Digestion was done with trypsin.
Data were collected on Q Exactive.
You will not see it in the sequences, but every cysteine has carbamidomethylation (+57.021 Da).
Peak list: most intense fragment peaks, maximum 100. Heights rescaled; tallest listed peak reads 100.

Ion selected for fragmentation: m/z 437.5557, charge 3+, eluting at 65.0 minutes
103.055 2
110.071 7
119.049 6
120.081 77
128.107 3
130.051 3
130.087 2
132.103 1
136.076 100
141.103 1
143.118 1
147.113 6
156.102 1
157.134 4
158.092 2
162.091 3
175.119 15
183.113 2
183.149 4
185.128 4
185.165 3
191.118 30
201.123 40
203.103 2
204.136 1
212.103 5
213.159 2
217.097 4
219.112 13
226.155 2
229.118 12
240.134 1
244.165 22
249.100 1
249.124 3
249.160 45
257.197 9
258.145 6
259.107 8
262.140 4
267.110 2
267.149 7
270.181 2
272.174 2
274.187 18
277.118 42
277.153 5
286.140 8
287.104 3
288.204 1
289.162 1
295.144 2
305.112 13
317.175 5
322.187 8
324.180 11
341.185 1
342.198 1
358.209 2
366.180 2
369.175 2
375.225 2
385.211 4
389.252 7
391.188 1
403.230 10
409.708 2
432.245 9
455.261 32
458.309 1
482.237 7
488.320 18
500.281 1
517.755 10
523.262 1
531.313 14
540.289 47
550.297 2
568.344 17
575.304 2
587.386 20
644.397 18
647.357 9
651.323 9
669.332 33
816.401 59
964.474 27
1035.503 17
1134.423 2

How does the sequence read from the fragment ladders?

Precursor: m/z 437.5557; charge: 3+; neutral mass: 1309.645 Da.

y ions read from the C-terminal end; the starting point is water plus a proton (19.018):
y1 175.119: +156.101 = R
y2 274.187: +99.068 = V
y3 403.230: +129.043 = E
y4 540.289: +137.059 = H
y5 669.332: +129.043 = E
y6 816.401: +147.069 = F
Last y -> MH+ (whole peptide): 494.25 = unidentified residues

That gives <gap 494.25>FEHEVR; these steps do not settle the rest.

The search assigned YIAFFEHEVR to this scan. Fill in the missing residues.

YIAF accounts for the 494.25 gap (calc. 494.253).
Peptide mass: 1309.646 Da (calculated).

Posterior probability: 99%
Annotation: immonium H 110.071, immonium F 120.081, immonium Y 136.076, int(IA-CO) 157.134, y1-NH3+ 158.092, y1+ 175.119, int(IA) 185.128, int(AF-CO) 191.118, int(EV-CO) 201.123, int(AF) 219.112, int(EV) 229.118, int(EH-H2O) 249.100, int(FE-CO) 249.124, a2+ 249.160, int(FE-H2O) 259.107, int(EH) 267.110, int(FF-CO) 267.149, y2+ 274.187, int(FE) 277.118, b2+ 277.153, int(FF) 295.144, int(AFF) 366.180, y3+ 403.230, y7++ 482.237, y8++ 517.755, y4-NH3+ 523.262, y4+ 540.289, y5-H2O+ 651.323, y5+ 669.332, y6+ 816.401